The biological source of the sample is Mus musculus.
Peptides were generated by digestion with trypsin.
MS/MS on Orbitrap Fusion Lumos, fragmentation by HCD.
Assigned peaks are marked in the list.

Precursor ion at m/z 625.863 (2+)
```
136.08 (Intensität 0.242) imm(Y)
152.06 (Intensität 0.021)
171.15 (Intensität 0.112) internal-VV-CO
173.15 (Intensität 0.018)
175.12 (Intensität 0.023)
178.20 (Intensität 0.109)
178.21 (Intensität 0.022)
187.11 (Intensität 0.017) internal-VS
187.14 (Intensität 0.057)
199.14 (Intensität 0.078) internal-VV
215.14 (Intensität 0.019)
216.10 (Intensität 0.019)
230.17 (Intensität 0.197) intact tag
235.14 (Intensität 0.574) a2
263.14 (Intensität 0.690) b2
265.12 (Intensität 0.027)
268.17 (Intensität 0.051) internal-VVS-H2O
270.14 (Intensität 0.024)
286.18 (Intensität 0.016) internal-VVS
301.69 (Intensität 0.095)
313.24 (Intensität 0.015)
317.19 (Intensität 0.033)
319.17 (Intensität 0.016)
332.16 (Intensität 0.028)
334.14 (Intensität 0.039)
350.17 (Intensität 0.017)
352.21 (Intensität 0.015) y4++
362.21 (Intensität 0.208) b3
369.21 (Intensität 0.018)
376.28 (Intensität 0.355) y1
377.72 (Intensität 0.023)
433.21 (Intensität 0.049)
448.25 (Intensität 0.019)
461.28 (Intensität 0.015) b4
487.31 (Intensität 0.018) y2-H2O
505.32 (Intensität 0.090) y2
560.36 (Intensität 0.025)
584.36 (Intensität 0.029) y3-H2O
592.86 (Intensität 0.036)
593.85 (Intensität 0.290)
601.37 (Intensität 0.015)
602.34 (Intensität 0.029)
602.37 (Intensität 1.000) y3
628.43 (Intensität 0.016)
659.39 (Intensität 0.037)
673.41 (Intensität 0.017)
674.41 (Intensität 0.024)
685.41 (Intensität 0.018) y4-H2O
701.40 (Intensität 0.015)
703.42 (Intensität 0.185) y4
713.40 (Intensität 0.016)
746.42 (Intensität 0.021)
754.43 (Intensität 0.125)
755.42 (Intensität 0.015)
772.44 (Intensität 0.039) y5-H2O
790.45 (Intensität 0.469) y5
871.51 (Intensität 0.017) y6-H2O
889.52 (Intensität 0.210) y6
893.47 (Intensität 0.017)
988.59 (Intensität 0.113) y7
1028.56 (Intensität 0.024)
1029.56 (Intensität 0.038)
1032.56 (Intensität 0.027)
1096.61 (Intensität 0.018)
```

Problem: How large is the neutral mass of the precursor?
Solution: A neutral mass of 1249.711 Da follows from (m/z − 1.00728) × 2.

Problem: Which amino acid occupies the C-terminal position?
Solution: Lysine, K.

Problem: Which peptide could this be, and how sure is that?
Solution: YVVVSTPEK(+229.16)
Chance of being right: 0.99
Close rivals: n/a

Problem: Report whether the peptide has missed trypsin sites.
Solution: None were missed.

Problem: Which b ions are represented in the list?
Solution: b2, b3 and b4.

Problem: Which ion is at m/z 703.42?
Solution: You are looking at y4 at m/z 703.42, which corresponds to the last 4 residues (TPEK), charge 1+.